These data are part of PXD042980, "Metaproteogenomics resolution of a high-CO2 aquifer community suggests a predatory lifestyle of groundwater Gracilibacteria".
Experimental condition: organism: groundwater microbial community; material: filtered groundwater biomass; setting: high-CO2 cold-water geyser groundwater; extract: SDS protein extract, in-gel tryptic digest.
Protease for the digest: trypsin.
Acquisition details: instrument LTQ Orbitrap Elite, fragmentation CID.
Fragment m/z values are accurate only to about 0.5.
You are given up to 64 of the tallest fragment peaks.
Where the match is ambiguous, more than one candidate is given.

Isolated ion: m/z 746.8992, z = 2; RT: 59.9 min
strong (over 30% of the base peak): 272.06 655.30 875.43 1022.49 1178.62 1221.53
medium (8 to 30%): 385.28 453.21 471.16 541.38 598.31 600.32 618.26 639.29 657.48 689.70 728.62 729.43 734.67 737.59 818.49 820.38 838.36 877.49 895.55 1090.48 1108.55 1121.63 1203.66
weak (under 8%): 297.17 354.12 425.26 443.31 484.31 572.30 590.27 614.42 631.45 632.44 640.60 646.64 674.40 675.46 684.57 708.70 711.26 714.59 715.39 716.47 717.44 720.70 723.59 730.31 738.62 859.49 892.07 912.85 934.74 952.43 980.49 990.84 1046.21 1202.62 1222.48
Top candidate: GGTVGVFGYGGGVIPR
Conf.: almost certain
Other contenders: none close
PTMs: none; Precursor error: +0.3 ppm; Explained intensity: 72%; Bond coverage: 13 of 15; Observed mass: 1491.784 Da
Ions assigned: y2 at 272.06; b4-H2O at 297.17; b5-H2O at 354.12; y3 at 385.28; a6 at 443.31; b6-H2O at 453.21; b6 at 471.16; y4 at 484.31; y5 at 541.38; a7 at 590.27; y6 at 598.31; b7-H2O at 600.32; b7 at 618.26; y13++ at 639.29; y7 at 655.30; y14++ at 689.70; y8 at 818.49; b9-H2O at 820.38; b9 at 838.36; y9 at 875.43; b11 at 952.43; y10 at 1022.49; b13-H2O at 1090.48; b13 at 1108.55; y11 at 1121.63; y12 at 1178.62; b14-H2O at 1203.66; b14 at 1221.53; b14 M+1 at 1222.48